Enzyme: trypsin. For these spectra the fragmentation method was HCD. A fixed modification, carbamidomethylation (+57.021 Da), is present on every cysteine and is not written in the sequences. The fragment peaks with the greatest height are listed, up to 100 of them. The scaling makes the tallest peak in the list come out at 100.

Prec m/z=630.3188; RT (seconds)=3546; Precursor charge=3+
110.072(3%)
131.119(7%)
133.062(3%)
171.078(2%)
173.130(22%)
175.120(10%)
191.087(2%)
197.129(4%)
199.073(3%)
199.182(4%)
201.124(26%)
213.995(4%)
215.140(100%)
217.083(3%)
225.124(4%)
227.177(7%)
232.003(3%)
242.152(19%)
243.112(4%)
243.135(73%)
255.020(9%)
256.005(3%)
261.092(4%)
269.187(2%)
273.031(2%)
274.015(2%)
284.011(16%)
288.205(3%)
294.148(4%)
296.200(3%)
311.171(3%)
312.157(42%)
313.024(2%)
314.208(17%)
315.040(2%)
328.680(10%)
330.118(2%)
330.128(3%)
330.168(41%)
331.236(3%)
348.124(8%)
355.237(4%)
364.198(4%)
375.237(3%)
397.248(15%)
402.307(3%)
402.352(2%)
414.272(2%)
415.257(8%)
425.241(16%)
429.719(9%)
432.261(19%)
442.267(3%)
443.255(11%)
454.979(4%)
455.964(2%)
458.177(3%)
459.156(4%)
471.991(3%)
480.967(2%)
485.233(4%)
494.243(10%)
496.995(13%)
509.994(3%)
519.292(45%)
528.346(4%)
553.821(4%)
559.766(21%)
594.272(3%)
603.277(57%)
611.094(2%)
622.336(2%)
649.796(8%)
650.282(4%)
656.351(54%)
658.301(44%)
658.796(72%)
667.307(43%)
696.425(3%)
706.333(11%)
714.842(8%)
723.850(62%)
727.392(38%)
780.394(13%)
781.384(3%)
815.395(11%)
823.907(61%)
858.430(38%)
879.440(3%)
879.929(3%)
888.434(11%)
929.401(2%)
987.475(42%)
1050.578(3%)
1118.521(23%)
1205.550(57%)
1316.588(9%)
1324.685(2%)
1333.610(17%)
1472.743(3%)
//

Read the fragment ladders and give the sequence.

The uncharged mass of the precursor at m/z 630.3188 (3+) is 1887.935 Da.

y series, C-terminal end first, starting from the mass of water plus a proton (19.018):
y1 175.120: +156.102 = R
y2 288.205: +113.085 = L/I
y3 375.237: +87.032 = S
y4 432.261: +57.024 = G
y5 519.292: +87.031 = S
y6 656.351: +137.059 = H
y7 727.392: +71.041 = A
y8 858.430: +131.038 = M
y9 987.475: +129.045 = E
y10 1118.521: +131.046 = M
y11 1205.550: +87.029 = S
y12 1333.610: +128.060 = Q
Last y -> MH+ (whole peptide): 555.33 = a gap, not read here

b series from the N-terminal end, starting value H+ (1.007):
b2 243.135: +242.128 = a gap, perhaps E + L/I, or K + N
b3 330.168: +87.033 = S
b4 443.255: +113.087 = L/I

b 443.255 plus y 1333.610 differs from the neutral mass plus two protons by 113.08 = L/I

Together the steps give {242.128}SLLQSMEMAHSGSLR, with each open stretch written as its mass. L is written for L/I.

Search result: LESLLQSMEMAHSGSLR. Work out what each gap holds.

Gap 242.128 -> LE (242.127)
Calculated mass 1887.918 Da; observed 1887.935 Da.

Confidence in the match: confident, 99%
Ions assigned:
m/z 215.140: a2+
m/z 243.135: b2+
m/z 658.796: y12-NH3++
m/z 723.850: y13++
m/z 823.907: y15++
m/z 1205.550: y11+
m/z 603.277: y11++
m/z 656.351: y6+
m/z 519.292: y5+
m/z 658.301: y12-H2O++
m/z 667.307: y12++
m/z 312.157: b3-H2O+
m/z 987.475: y9+
m/z 330.168: b3+
m/z 727.392: y7+
m/z 858.430: y8+
m/z 201.124: int. SL
m/z 1118.521: y10+
m/z 173.130: int. SL-CO
m/z 559.766: y10++
m/z 242.152: int. LQ
m/z 432.261: y4+
m/z 314.208: int. SLL
m/z 1333.610: y12+
m/z 425.241: b4-H2O+
m/z 780.394: y14++
m/z 815.395: y15-NH3++
m/z 888.434: y16++
m/z 443.255: b4+
m/z 494.243: y9++
m/z 328.680: y6++
m/z 175.120: y1+
m/z 429.719: y8++
m/z 1316.588: y12-NH3+
m/z 415.257: a4+
m/z 714.842: y13-H2O++
m/z 348.124: int. SME
m/z 227.177: int. LL
m/z 485.233: y9-H2O++
m/z 364.198: y7++
m/z 355.237: int. LLQ
m/z 199.182: int. LL-CO
m/z 225.124: b2-H2O+
m/z 261.092: int. ME
m/z 288.205: y2+
m/z 110.072: imm H
m/z 375.237: y3+
m/z 442.267: int. SLLQ
m/z 594.272: y11-H2O++
m/z 217.083: int. ES
m/z 296.200: int. SLL-H2O
m/z 199.073: int. ES-H2O